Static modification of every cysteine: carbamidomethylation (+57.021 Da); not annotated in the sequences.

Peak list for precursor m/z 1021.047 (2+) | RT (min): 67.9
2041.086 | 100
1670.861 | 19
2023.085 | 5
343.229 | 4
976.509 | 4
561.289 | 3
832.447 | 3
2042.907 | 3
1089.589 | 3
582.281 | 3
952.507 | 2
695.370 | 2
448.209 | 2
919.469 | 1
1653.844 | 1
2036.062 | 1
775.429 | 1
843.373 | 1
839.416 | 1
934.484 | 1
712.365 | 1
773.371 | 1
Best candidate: ISGLPENQILGSGTILDSAR, 0.90
Modifications: none
Monoisotopic mass: 2040.0851 Da
Backbone bonds with an ion: 9 of 19
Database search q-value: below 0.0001
What each peak is:
448.209 → y4
561.289 → y5
582.281 → int PENQI
695.370 → int PENQIL
775.429 → y7
832.447 → y8
839.416 → b8
919.469 → y9
934.484 → b9-H2O
952.507 → b9
976.509 → y10
1089.589 → y11
1653.844 → y16-NH3
1670.861 → y16
2041.086 → parent

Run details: Enzyme used for proteolysis: trypsin.